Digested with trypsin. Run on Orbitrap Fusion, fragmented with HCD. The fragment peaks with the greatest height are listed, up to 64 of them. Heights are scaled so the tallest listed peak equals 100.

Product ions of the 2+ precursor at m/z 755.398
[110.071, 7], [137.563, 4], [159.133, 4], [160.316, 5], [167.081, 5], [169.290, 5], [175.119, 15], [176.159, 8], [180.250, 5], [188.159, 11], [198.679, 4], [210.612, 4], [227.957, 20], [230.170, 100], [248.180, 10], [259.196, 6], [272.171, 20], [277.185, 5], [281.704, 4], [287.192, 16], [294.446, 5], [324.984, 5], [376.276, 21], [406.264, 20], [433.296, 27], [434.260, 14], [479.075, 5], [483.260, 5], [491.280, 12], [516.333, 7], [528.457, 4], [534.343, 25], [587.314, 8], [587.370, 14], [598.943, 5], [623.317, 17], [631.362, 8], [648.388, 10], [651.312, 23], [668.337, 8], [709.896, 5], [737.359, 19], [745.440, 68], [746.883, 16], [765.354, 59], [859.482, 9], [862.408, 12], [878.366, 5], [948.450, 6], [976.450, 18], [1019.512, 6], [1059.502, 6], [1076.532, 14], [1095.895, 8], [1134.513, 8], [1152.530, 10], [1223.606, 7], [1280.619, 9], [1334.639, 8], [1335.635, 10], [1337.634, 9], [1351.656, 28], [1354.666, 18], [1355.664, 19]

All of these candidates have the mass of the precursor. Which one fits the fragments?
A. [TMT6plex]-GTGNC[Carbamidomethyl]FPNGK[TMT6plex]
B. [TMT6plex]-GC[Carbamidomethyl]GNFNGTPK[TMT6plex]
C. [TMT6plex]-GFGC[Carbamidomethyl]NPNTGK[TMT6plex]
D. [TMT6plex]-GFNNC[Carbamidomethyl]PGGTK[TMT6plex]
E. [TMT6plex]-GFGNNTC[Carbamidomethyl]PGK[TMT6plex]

C, which is [TMT6plex]-GFGC[Carbamidomethyl]NPNTGK[TMT6plex]. Totals of matched b and y ions: 5 for A, 6 for B, 17 for C, 8 for D and 9 for E.

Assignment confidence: 0.99
Peaks accounted for:
intact tag: 230.17
a1: 259.20
b1: 287.19
y1: 376.28
a2: 406.26
y2: 433.30
b2: 434.26
b3: 491.28
y3-18: 516.33
y3: 534.34
a4: 623.32
y4-17: 631.36
y4: 648.39
b4: 651.31
a5: 737.36
y5: 745.44
precursor-17^2: 746.88
b5: 765.35
y6: 859.48
b6: 862.41
a7: 948.45
b7: 976.45
y7: 1019.51
y8: 1076.53
b9: 1134.51
y9: 1223.61